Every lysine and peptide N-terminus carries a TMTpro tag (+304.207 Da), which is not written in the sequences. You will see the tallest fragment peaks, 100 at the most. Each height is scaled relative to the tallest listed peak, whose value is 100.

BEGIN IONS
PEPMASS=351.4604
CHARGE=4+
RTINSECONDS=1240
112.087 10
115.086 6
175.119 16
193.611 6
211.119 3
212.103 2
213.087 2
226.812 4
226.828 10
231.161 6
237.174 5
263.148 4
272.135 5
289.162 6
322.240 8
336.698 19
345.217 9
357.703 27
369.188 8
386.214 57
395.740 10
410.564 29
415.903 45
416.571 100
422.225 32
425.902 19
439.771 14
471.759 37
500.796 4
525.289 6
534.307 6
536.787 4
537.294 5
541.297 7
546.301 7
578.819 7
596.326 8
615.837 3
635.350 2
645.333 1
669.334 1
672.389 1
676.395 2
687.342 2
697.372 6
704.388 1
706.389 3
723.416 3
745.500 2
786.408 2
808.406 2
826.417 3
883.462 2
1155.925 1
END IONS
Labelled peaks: 175.12 -> y1+ | 289.16 -> y2+ | 386.21 -> y3+ | 193.61 -> y3++ | 357.70 -> y6++ | 422.23 -> y7++ | 471.76 -> y8++ | 231.16 -> b1++ | 345.22 -> b3++ | 395.74 -> b4++ | 272.14 -> y2-NH3+ | 369.19 -> y3-NH3+ | 525.29 -> y4-NH3+ | 263.15 -> y4-NH3++ | 596.33 -> y5-NH3+ | 697.37 -> y6-NH3+ | 826.42 -> y7-NH3+ | 500.80 -> b6-NH3++ | 212.10 -> int(PN) | 112.09 -> imm(R-NH3)
Likeliest peptide: RVQ[+0.9840]TARPNR [near certain]
Molecular formula: C52[13C]7H104N20[15N]2O17; Calculated mass: 1401.8125 Da; Share of listed intensity explained: 45%; Cleavages seen: 7 of 8

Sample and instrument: The protease used was trypsin. MS instrument: Orbitrap Fusion Lumos.